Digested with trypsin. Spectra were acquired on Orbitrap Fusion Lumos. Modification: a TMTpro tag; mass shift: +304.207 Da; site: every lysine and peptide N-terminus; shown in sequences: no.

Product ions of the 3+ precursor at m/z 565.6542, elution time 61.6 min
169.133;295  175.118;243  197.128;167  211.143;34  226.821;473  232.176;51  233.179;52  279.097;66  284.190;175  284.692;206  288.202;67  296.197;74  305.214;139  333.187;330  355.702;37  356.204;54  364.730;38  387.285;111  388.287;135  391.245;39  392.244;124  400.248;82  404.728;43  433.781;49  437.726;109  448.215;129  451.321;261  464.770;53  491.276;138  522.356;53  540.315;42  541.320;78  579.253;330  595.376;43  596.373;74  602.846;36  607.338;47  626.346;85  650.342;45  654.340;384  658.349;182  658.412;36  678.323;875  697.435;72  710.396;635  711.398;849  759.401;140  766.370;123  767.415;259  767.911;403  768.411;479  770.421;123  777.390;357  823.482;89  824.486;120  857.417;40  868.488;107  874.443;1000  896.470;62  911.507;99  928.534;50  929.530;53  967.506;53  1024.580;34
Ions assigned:
y1 +R 175.12
y6^2 364.73
y7^2 +A 400.25
y8 +E 928.53
y8^2 464.77
y10^2 +YI 602.85
b2 +GE 491.28
b3 +Y 654.34
b4 +I 767.42
b5 +E 896.47
b6 +A 967.51
y4-NH3 541.32
y8-NH3 911.51
y9-NH3 1024.58
y11-H2O^2 658.35
a3 626.35
tag ion 305.21
y8 isotope 929.53
Putative peptide: GEYIEAAVNLRR (99%)
Mods: only the fixed ones; Formula: C68[13C]7H124N20[15N]2O22; Calculated mass: 1693.9436 Da; Mass error: -1.7 ppm; Backbone bonds with an ion: 6 of 11; Observed mass: 1693.941 Da; Order not fixed by the main ion series: G1-E2, A7-R11